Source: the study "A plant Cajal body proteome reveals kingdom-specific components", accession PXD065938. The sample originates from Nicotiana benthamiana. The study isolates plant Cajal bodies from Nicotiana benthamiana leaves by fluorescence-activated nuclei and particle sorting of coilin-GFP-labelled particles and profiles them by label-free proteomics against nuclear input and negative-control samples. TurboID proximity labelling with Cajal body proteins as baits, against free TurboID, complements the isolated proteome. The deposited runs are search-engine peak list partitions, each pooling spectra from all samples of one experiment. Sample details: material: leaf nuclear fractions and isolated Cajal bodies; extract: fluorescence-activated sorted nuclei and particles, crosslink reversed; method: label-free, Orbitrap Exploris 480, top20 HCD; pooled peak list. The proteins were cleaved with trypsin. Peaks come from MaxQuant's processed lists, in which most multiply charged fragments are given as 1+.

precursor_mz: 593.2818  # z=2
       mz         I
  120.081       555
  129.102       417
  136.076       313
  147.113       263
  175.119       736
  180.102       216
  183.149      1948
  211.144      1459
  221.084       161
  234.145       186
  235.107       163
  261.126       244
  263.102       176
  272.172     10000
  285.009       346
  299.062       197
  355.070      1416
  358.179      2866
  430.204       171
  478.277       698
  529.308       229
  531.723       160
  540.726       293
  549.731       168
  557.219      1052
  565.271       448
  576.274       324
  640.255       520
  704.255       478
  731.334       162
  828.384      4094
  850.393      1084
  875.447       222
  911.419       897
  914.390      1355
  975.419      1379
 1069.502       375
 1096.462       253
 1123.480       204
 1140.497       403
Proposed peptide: PIM[Oxidation]PSQEDPR, very high, 99%
Chemical formula: C49H80N14O18S
Precursor mass error: -0.4 ppm
Intensity explained: 74%
Bond coverage: 5 of 9
Neutral mass: 1184.549 Da
Residues the ladder does not order: P1-I2, S5-D8
Marked peaks: 272.172 -> y2, 828.384 -> y7, 358.179 -> b3, 183.149 -> a2, 211.144 -> b2, 975.419 -> y8, 914.390 -> b8, 850.393 -> b8-CH4SO, 557.219 -> int PSQED, 911.419 -> y8-CH4SO, 175.119 -> y1, 261.126 -> int IM[Oxidation], 731.334 -> y6